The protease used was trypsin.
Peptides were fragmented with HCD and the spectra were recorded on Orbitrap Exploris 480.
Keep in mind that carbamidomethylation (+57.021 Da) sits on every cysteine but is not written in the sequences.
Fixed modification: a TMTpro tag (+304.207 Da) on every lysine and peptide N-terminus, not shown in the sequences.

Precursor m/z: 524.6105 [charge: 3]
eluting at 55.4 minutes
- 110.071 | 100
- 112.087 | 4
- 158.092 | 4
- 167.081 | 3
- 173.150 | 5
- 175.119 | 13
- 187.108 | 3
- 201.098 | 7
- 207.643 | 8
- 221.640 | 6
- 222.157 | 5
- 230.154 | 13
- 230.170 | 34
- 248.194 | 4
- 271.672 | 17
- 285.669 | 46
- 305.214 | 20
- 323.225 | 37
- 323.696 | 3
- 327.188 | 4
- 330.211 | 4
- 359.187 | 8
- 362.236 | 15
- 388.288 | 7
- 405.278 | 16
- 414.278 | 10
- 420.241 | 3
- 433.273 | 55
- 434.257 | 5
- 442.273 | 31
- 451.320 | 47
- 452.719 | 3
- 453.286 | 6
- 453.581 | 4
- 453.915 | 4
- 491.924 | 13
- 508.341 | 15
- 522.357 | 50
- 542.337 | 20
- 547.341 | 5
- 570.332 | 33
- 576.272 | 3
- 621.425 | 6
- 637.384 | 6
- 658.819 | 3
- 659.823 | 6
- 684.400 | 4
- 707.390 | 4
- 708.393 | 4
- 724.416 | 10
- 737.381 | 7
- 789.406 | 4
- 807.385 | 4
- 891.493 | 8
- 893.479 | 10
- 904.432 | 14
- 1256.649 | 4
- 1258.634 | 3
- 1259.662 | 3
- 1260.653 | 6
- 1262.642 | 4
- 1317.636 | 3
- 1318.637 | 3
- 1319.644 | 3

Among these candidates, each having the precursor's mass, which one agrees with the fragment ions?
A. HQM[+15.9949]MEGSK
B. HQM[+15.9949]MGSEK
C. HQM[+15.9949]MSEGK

Candidate C.

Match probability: 0.90
Other possibilities: HQMM[+15.9949]SEGK [0.05]
Assignments under the best match: 110.071 (Imm-H), 221.640 (b1^2+), 285.669 (b2^2+), 305.214 (whole tag), 359.187 (b3^2+), 414.278 (a1), 442.273 (b1), 451.320 (y1), 508.341 (y2), 542.337 (a2), 570.332 (b2), 637.384 (y3), 707.390 (y4-NH3), 724.416 (y4)